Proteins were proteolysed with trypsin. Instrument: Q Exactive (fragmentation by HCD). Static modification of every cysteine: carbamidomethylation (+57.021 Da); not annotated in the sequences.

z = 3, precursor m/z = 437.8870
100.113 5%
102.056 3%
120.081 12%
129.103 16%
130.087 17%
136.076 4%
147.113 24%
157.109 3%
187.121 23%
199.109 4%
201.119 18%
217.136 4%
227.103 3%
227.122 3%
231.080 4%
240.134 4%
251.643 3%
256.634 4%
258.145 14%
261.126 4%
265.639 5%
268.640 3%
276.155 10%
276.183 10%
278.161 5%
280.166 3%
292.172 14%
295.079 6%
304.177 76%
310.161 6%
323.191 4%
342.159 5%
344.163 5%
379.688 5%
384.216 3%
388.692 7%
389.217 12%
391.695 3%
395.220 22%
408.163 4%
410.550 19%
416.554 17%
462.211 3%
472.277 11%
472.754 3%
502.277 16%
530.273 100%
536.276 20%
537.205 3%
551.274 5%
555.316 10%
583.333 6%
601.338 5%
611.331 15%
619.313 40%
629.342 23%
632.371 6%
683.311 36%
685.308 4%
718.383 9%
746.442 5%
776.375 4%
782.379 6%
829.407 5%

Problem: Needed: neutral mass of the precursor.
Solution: M = (m/z − 1.00728) × 3 = 1310.639 Da.

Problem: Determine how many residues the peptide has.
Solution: A total of 10 residues.

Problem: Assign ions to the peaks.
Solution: 102.056 is imm(E), 120.081 is imm(F), 129.103 is y1-H2O, 130.087 is y1-NH3, 147.113 is y1, 199.109 is internal PE-CO, 201.119 is b3^2+, 227.103 is internal PE, 256.634 is b4-H2O^2+, 258.145 is y2-H2O, 261.126 is internal M(ox)L, 265.639 is b4^2+, 268.640 is y4^2+, 276.155 is y2, 276.183 is a2, 295.079 is internal M(ox)M(ox), 304.177 is b2, 310.161 is y5-CH4SO^2+, 342.159 is y5^2+, 379.688 is b6-H2O^2+, 388.692 is b6^2+, 391.695 is y6^2+, 408.163 is internal M(ox)M(ox)L, 416.554 is parent-CH4SO^3+, 462.211 is b7^2+, 472.277 is y4-CH4SO, 502.277 is a4, 530.273 is b4, 536.276 is y4, 537.205 is internal M(ox)M(ox)LE, 611.331 is b5-H2O, 619.313 is y5-CH4SO, 629.342 is b5, 683.311 is y5, 718.383 is y6-CH4SO, 776.375 is b6, 782.379 is y6

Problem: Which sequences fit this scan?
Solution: RFPEVM(ox)M(ox)LEK
Confidence: very strong
Not ruled out: -

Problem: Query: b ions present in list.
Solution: b2, b3, b4, b5, b6 and b7.

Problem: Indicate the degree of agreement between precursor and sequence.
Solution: The error is +2.2 ppm relative to the theoretical m/z of 437.8860.

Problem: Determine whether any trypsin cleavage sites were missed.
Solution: The peptide has 1, after R1.

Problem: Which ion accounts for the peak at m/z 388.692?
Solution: That's b6^2+ at m/z 388.692, in other words the first 6 residues (RFPEVM), charge 2+.